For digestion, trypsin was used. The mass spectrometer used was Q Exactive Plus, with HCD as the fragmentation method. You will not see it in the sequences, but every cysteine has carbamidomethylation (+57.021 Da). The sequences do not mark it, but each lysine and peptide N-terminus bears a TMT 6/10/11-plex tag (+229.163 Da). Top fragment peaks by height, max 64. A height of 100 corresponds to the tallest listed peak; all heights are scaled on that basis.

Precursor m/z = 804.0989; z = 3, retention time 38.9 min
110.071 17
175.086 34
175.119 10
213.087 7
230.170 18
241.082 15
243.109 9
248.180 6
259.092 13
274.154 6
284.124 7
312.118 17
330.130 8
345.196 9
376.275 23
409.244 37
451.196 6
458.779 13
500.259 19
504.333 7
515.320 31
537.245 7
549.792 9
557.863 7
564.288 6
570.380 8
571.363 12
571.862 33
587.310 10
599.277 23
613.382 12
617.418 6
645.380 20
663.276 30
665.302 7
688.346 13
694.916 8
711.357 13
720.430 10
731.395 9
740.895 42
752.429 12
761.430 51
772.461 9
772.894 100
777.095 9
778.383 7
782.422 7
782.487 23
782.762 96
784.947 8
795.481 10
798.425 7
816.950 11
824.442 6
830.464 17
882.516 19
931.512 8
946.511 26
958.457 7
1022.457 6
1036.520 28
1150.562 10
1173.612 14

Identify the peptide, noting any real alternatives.
DKDVLLM[+15.9949]VDEIQTGM[+15.9949]GR
Reliability: firm, 99%

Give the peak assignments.
175.12 -> y1; 230.17 -> tag ion; 345.20 -> b1; 409.24 -> b3 2+; 458.78 -> b4 2+; 515.32 -> b5 2+; 537.25 -> y5; 571.86 -> b6 2+; 645.38 -> b7 2+; 665.30 -> y6; 694.92 -> b8 2+; 752.43 -> b9 2+; 778.38 -> y7; 782.76 -> precursor-CH4SO 3+; 798.43 -> precursor-NH3 3+; 816.95 -> b10 2+; 958.46 -> y9-CH4SO; 1022.46 -> y9

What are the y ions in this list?
y1, y5, y6, y7 and y9.

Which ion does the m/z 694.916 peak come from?
m/z 694.916 is identified as b8 2+, representing the first 8 residues (DKDVLLMV), charge 2+.

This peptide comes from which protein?
Acetylornithine aminotransferase (argD, A0A6P1ZEB4), residues 217 to 233.